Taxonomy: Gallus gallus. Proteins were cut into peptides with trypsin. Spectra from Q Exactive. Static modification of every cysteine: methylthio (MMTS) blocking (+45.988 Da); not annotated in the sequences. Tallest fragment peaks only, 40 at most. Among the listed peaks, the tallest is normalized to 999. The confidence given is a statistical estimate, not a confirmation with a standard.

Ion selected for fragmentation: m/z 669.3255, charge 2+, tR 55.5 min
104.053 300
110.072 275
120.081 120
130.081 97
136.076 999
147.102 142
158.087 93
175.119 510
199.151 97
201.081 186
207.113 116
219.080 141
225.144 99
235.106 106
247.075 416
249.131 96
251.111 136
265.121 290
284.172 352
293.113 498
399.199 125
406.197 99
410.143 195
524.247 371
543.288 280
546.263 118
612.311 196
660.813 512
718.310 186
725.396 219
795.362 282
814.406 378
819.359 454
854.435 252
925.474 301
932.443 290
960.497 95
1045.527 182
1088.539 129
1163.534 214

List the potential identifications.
{"YEILTGDNEQR": "probable"}

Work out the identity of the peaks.
175.119: y1
546.263: y4
718.310: y6
819.359: y7
932.443: y8
1045.527: y9
293.113: b2
406.197: b3
265.121: a2
660.813: precursor-17^2
136.076: Y immonium

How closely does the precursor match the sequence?
Taking 669.3202 as the calculated m/z, the error equals +7.9 ppm.

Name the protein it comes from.
La-related protein 7 (LARP7, A0A8V0XBH7), residues 586 to 596.

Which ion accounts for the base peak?
The ion Y immonium gives the peak at m/z 136.076; it corresponds to the immonium ion of tyrosine.